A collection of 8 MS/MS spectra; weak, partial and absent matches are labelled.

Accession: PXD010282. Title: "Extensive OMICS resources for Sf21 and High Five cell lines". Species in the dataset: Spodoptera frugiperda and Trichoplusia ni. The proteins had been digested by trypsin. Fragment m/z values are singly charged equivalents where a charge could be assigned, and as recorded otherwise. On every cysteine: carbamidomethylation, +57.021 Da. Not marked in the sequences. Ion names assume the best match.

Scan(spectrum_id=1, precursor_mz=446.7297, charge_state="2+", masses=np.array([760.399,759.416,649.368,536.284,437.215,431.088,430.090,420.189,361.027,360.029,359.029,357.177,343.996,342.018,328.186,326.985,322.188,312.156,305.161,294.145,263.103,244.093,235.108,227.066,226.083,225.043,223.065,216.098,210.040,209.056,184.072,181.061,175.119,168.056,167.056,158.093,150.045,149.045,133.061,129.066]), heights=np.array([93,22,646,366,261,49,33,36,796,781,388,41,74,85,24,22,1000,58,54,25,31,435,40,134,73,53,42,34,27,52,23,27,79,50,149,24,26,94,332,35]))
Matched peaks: 175.119 -> y1 +R, 322.188 -> y2 +F, 437.215 -> y3 +D, 536.284 -> y4 +V, 649.368 -> y5 +L, 244.093 -> b2 +DQ, 357.177 -> b3 +L, 158.093 -> y1-NH3, 305.161 -> y2-NH3, 420.189 -> y3-NH3, 759.416 -> y6-H2O, 760.399 -> y6-NH3, 226.083 -> b2-H2O, 227.066 -> b2-NH3, 216.098 -> a2, 235.108 -> int DF-CO, 263.103 -> int DF, 328.186 -> int LVD
Matches:
#1 DQLVDFR, 0.90
Monoisotopic mass: 891.4450 Da
From protein: Formylglycine-generating enzyme (LOC113502722, A0A7E5WJ63)

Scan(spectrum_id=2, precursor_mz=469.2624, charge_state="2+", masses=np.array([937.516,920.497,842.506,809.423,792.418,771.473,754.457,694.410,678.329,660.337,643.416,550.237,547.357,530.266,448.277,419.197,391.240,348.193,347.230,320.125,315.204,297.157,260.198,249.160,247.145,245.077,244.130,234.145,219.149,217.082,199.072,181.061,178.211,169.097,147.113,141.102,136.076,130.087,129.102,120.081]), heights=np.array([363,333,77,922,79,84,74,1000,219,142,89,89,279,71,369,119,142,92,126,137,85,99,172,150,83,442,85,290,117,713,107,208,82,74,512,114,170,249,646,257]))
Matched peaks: 147.113 -> y1 +K, 260.198 -> y2 +L, 809.423 -> y6, 678.329 -> b5, 129.102 -> y1-H2O, 130.087 -> y1-NH3, 937.516 -> p, 550.237 -> int CFIE, 120.081 -> imm(F)
Matches:
#1 KCFIELK, 0.30
#2 KLGM(+15.99)TMLK, 0.30
#3 SPFSKMLK, 0.10
#4 something unlisted, 0.30

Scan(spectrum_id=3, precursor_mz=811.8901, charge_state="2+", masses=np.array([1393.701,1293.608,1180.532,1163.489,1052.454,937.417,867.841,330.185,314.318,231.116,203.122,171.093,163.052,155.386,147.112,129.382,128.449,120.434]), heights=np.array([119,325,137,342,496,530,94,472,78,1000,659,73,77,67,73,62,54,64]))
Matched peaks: no assignments
Matches: unassigned

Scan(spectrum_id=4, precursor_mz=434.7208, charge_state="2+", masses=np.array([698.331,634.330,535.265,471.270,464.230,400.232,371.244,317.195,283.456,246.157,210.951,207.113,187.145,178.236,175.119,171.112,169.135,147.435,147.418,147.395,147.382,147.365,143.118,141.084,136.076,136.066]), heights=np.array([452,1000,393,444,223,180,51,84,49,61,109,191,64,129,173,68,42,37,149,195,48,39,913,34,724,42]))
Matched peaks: 175.119 -> y1 +R, 246.157 -> y2 +A, 317.195 -> y3 +A, 464.230 -> y4 +M(+15.99), 535.265 -> y5 +A, 698.331 -> y6 +Y, 171.112 -> b2 +GI, 400.232 -> y4-CH4SO, 471.270 -> y5-CH4SO, 634.330 -> y6-CH4SO, 143.118 -> a2, 136.076 -> imm(Y)
Matches:
#1 GIYAM(+15.99)AAR, 0.98
Monoisotopic mass: 867.4273 Da

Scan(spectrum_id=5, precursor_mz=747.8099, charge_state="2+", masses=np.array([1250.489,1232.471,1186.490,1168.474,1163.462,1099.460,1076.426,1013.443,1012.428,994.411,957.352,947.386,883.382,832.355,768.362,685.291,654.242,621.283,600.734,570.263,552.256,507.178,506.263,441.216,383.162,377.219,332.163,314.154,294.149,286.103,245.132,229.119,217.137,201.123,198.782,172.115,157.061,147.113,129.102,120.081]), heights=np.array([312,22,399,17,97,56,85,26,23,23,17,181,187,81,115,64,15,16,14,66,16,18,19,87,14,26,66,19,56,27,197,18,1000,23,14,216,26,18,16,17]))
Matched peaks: no assignments
Matches: no peptide assigned

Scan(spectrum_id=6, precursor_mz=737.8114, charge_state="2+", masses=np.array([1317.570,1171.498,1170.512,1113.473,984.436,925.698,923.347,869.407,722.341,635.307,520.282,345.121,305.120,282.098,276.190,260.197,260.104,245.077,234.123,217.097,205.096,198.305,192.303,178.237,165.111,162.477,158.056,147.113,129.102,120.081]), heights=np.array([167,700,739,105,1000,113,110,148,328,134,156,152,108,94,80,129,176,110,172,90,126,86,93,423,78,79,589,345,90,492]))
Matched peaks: no assignments
Matches: no peptide assigned

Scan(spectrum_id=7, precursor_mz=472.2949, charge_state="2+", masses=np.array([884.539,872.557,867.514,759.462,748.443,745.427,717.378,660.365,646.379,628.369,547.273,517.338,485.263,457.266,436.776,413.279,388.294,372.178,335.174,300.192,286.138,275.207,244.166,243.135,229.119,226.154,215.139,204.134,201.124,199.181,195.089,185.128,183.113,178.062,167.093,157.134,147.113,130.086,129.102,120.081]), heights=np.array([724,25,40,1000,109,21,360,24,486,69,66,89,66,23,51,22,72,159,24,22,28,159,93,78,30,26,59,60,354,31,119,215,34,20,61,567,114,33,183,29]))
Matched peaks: 147.113 -> y1 +K, 275.207 -> y2 +K, 388.294 -> y3 +I, 517.338 -> y4 +E, 646.379 -> y5 +E, 759.462 -> y6 +I, 872.557 -> y7 +L, 436.776 -> y7++, 185.128 -> b2 +AL, 129.102 -> y1-H2O, 130.086 -> y1-NH3, 628.369 -> y5-H2O, 157.134 -> a2, 215.139 -> int IE-CO, 243.135 -> int IE, 372.178 -> int IEE, 485.263 -> int LIEE
Matches:
#1 ALIEEIKK, 0.99
Monoisotopic mass: 942.5750 Da

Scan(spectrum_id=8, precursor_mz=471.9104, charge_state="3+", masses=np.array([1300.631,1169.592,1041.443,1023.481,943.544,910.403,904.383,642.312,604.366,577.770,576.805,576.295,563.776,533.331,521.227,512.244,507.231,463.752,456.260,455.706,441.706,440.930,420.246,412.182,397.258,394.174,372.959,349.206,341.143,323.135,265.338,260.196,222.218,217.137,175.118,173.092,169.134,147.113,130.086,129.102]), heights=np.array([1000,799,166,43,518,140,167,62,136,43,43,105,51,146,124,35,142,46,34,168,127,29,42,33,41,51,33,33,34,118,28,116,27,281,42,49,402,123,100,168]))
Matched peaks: 147.113 -> y1 +K, 260.196 -> y2 +L, 397.258 -> y3 +H, 456.260 -> y7++, 1169.592 -> y9 +EE, 1300.631 -> y10 +M, 577.770 -> b9++, 129.102 -> y1-H2O, 130.086 -> y1-NH3, 576.295 -> y9-H2O++, 642.312 -> y10-NH3++, 217.137 -> a2
Matches:
#1 LMEETRQEHLK, 0.85
#2 something unlisted, 0.15
Monoisotopic mass: 1412.7082 Da